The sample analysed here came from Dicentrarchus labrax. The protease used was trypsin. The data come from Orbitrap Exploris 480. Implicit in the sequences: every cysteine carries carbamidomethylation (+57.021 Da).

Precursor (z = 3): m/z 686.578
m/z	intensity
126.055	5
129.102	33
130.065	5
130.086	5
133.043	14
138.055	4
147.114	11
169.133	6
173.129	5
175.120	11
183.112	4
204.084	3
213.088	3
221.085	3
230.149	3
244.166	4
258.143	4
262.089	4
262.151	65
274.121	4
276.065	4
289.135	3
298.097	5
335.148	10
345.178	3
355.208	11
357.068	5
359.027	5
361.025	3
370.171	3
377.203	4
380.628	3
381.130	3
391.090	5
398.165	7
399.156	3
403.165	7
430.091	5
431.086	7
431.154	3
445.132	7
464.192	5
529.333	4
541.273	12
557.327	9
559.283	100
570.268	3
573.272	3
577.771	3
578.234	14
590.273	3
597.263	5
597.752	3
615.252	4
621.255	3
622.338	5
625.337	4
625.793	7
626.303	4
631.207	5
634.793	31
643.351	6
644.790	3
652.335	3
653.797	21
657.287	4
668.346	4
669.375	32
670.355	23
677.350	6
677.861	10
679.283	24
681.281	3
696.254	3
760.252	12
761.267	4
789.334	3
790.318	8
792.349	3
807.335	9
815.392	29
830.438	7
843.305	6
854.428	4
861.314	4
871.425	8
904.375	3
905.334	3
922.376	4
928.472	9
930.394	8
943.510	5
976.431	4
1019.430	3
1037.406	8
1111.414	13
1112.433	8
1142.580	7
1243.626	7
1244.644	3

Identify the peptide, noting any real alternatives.
CHM(+15.99)WETCDDQTNECR 0.99

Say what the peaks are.
| m/z | ion |
|---|---|
| 133.043 | a1 |
| 175.120 | y1 |
| 298.097 | b2 |
| 335.148 | y2 |
| 380.628 | b5^2+ |
| 431.154 | b6^2+ |
| 445.132 | b3 |
| 464.192 | y3 |
| 578.234 | y4 |
| 631.207 | b4 |
| 679.283 | y5 |
| 696.254 | b5-64 |
| 760.252 | b5 |
| 789.334 | y6-18 |
| 790.318 | y6-17 |
| 807.335 | y6 |
| 905.334 | y7-17 |
| 922.376 | y7 |
| 1037.406 | y8 |

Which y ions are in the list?
y1, y2, y3, y4, y5, y6, y7 and y8.

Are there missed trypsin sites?
Zero missed sites.

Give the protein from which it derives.
Complement component C7 (c7a, A0A8C4FDD5), residues 820 to 834.

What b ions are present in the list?
b2, b3, b4, b5 and b6.